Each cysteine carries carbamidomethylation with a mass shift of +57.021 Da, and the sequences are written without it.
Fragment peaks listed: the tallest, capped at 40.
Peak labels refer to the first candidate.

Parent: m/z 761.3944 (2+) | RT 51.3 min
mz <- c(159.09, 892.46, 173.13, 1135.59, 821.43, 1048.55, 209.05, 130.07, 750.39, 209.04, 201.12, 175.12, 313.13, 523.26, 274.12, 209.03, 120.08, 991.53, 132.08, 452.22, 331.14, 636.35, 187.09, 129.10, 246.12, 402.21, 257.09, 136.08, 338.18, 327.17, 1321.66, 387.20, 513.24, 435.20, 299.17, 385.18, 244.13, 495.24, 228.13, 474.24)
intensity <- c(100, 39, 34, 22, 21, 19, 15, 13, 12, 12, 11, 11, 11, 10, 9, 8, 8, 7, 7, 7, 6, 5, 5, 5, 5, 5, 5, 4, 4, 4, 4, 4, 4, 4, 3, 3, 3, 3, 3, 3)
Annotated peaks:
Imm-W: 159.09
y8: 892.46
a2: 173.13
y11: 1135.59
y7: 821.43
y10: 1048.55
y6: 750.39
b2: 201.12
y1: 175.12
internal-WSG-H2O: 313.13
y4: 523.26
internal-WS: 274.12
y9: 991.53
y3: 452.22
internal-WSG: 331.14
y5: 636.35
internal-WS-CO: 246.12
Imm-Y: 136.08
y2: 338.18
y12: 1321.66
b3: 387.20
b5-H2O: 513.24
y3-NH3: 435.20
internal-ANL: 299.17
internal-SGV: 244.13
internal-NL: 228.13
b4: 474.24
Peptide matches:
#1 SIWSGVAANLANYR (confidence 99%)
Molecular formula: C68H104N20O20; Theoretical neutral mass: 1520.7736 Da; Mass error: +0.4 ppm; Cleavages seen: 12 of 13; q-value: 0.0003; Residues whose order the peaks leave open: S1-I2

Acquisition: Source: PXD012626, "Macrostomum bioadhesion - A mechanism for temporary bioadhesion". Material from Macrostomum lignano was analysed. Peptides were produced with trypsin as the protease. Run on Q Exactive, fragmented with HCD.